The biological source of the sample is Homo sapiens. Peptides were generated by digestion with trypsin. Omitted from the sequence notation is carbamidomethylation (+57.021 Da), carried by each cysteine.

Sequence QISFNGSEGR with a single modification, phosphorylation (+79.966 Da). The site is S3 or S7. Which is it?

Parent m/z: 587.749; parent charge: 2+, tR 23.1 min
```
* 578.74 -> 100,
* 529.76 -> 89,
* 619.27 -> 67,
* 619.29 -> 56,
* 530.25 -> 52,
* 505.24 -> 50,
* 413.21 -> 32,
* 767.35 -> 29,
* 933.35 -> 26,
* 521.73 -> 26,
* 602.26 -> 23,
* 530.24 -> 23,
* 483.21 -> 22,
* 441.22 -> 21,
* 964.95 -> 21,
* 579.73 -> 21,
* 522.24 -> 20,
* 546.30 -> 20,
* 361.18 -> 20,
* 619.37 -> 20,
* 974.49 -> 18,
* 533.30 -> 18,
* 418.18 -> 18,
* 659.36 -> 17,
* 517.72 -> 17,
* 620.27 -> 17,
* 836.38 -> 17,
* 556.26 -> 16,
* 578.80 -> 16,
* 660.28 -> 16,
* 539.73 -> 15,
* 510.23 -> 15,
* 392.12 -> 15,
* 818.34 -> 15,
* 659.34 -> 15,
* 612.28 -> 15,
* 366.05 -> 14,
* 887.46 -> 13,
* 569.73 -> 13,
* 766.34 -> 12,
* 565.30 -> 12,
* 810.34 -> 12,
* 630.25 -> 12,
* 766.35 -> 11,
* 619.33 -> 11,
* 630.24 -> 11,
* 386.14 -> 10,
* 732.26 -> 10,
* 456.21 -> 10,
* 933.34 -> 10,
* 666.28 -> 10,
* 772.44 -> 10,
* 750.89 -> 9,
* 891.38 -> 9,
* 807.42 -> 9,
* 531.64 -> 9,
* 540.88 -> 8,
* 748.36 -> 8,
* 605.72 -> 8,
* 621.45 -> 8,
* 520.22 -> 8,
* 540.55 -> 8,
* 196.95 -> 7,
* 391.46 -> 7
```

Putting the modification on S3 matches y5 at 505.24, y6 at 619.27 and y7 at 766.35; putting it on S7 does not. Position of the modification: S3. Written out: QIS[+79.9663]FNGSEGR.

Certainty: 0.99
Fragment ions:
y3	361.18
b3-NH3	392.12
y8-H3PO4^2+	418.18
y5	505.24
parent-H2O^2+	578.74
y6-NH3	602.26
y6	619.27
y7	766.35
y8	933.35